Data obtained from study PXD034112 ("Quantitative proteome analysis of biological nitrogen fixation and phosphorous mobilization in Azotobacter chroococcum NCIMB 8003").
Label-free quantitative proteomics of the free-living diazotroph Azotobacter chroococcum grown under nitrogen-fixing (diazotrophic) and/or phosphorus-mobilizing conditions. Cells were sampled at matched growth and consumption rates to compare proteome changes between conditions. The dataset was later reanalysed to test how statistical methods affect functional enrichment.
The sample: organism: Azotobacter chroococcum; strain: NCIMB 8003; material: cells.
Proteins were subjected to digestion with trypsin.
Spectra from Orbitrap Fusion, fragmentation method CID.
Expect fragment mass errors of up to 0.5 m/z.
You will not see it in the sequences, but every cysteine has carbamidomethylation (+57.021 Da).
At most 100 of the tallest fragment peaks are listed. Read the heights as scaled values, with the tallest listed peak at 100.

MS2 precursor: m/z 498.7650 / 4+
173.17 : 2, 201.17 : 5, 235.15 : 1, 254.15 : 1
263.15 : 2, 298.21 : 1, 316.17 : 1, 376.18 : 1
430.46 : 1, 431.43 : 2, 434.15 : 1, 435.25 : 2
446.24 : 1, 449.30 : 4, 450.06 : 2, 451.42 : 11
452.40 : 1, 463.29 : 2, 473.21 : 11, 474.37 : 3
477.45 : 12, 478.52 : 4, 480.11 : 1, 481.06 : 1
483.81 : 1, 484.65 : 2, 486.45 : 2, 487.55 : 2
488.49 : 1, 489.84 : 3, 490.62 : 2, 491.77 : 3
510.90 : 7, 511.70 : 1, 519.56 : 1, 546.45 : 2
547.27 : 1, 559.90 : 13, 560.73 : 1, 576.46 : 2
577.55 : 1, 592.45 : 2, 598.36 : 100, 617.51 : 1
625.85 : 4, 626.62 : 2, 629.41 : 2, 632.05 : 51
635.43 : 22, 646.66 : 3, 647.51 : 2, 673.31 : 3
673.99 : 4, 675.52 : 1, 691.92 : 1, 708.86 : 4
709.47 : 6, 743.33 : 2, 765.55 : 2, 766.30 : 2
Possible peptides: {"VTDFIAGHLHPEYLHSR": "99%"}
Elemental formula: C91H134N26O25 | Monoisotopic mass: 1991.0013 Da | Precursor mass error: +14.8 ppm | Matched intensity: 60% | Bond coverage: 7 of 16 | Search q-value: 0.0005 | Measured neutral mass: 1991.031 Da | Residues whose order the peaks leave open: G7-H10, P11-R17
Peak assignments:
201.17 → b2
451.42 → y7++
463.29 → b4
473.21 → y12+++
559.90 → y14+++
598.36 → y15+++
632.05 → y16+++
673.31 → y11++
708.86 → y12++